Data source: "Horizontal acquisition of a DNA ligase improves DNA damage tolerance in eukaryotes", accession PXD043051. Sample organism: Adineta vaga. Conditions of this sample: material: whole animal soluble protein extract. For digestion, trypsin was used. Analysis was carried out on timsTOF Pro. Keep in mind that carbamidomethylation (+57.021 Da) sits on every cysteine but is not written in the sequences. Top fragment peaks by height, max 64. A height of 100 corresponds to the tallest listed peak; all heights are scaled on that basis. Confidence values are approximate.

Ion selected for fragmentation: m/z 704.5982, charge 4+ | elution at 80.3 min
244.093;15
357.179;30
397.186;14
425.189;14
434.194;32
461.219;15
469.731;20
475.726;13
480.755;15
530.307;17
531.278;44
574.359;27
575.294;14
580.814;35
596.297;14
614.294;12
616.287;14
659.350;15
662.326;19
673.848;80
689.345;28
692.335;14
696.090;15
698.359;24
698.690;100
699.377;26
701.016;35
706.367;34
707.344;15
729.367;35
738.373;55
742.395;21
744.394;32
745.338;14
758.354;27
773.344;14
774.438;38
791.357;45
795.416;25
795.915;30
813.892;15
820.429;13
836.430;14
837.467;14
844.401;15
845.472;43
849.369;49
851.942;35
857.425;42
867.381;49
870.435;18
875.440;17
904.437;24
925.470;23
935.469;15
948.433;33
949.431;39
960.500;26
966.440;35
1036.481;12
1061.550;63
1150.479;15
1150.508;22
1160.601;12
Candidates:
- ENIVHNCVFNIEWVTDAAEKEVAK	firm, 99%
Formula: C124H191N33O40S | Calculated mass: 2814.3647 Da | Mass error: -0.3 ppm | Backbone bonds with an ion: 14 of 23 | Stretches of unproven order: E1-N2, V4-N6, N10-I11, A18-E19, K20-K24
Fragment assignments: 244.093 b2, 357.179 b3, 425.189 b7-H2O 2+, 434.194 b7 2+, 480.755 y9 2+, 531.278 y10 2+, 574.359 y5, 575.294 b5-H2O, 580.814 y11 2+, 673.848 y12 2+, 689.345 b6-H2O, 707.344 b6, 729.367 y13-H2O 2+, 738.373 y13 2+, 774.438 y7, 845.472 y8, 849.369 b7-H2O, 851.942 y15 2+, 867.381 b7, 925.470 y16 2+, 948.433 b8-H2O, 949.431 b8-NH3, 960.500 y9, 966.440 b8, 1061.550 y10, 1160.601 y11